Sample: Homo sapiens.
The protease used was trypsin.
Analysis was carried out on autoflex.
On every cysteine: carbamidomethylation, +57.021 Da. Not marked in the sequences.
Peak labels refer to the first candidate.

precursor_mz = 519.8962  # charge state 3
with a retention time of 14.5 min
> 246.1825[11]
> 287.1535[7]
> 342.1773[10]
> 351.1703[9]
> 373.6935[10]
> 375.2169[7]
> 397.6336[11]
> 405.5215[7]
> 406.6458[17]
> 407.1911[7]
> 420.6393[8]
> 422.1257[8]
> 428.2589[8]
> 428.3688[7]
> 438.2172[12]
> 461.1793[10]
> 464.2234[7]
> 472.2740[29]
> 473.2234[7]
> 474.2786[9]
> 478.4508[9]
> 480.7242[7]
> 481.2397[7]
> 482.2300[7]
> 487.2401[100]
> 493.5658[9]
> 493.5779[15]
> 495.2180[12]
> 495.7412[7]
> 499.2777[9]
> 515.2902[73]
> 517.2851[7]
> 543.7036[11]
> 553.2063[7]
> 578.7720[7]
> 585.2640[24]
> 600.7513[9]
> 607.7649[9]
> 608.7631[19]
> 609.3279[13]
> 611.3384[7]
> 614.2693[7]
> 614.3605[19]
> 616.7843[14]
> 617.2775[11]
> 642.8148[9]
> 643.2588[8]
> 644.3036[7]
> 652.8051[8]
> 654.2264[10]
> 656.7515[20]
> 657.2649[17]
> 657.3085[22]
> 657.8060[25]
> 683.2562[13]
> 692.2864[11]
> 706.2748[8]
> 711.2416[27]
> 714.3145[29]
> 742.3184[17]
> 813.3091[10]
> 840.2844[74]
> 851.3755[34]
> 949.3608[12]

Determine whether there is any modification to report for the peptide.
Yes: phosphorylation on S4.

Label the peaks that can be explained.
246.1825 (y2); 287.1535 (b2-17); 373.6935 (y6^2); 375.2169 (y3); 406.6458 (b6^2); 438.2172 (y7^2); 472.2740 (y4); 487.2401 (parent-98^3); 495.7412 (y8^2); 543.7036 (b8^2); 578.7720 (y10-98^2); 585.2640 (b5-98); 607.7649 (b10-98^2); 609.3279 (y5); 656.7515 (b10^2); 657.3085 (b11-98^2); 657.8060 (b11-98^2 M+1); 683.2562 (b5); 706.2748 (b11^2); 714.3145 (b6-98); 851.3755 (b7-98); 949.3608 (b7)

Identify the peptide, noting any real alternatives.
FRPS[+79.9663]DEHHPEVK [0.99]